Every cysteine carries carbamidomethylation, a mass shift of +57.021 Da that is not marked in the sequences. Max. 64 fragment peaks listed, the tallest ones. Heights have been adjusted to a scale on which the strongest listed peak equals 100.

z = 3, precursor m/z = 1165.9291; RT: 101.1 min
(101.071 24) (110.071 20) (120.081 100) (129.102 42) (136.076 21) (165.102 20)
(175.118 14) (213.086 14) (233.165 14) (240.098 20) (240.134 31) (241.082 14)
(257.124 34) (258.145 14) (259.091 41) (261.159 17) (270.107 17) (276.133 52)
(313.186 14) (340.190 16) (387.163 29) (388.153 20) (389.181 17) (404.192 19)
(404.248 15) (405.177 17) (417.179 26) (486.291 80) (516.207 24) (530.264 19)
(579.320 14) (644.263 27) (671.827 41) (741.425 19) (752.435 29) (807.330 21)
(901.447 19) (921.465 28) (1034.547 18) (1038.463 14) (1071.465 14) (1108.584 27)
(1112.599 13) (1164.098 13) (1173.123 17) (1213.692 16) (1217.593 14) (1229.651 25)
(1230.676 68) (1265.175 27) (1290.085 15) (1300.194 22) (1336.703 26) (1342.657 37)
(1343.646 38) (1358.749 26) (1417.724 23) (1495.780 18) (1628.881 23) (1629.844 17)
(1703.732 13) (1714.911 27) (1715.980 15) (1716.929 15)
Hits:
1) EEFQQYAAALQ[Deamidated]AGMEIGWLKPVIGSQYPLEK (low, 55%)
2) EEFQQYAAALQAGMEIGWLKPVIGSQYPLEK isolated at M+1 (very low, 30%)
The 1 Da shift has two readings: isotope or deamidation.
Protein: Quinone oxidoreductase (CRYZ, Q08257)
Residues: 277-307
What each peak is under the best match:
  101.071 immonium Q
  120.081 immonium F
  129.102 y1-H2O
  136.076 immonium Y
  241.082 b2-H2O
  257.124 internal QQ
  258.145 y2-H2O
  259.091 b2
  276.133 internal FQ
  387.163 internal EFQ-H2O
  388.153 b3-H2O
  389.181 internal QYP
  404.192 internal FQQ
  405.177 internal EFQ
  486.291 y4
  516.207 b4-H2O
  644.263 b5-H2O
  807.330 b6-H2O
  921.465 y8
  1034.547 y9
  1038.463 b9
  1108.584 y20 2+
  1164.098 y21-H2O 2+
  1173.123 y21 2+
  1229.651 y22 2+
  1230.676 y11
  1265.175 y23 2+
  1358.749 y12
  1417.724 y26 2+

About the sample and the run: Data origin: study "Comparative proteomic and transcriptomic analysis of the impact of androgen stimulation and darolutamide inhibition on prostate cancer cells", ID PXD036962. The sample was sourced from Homo sapiens. Enzymatic digestion was performed using trypsin. Data were collected with HCD fragmentation on Q Exactive Plus.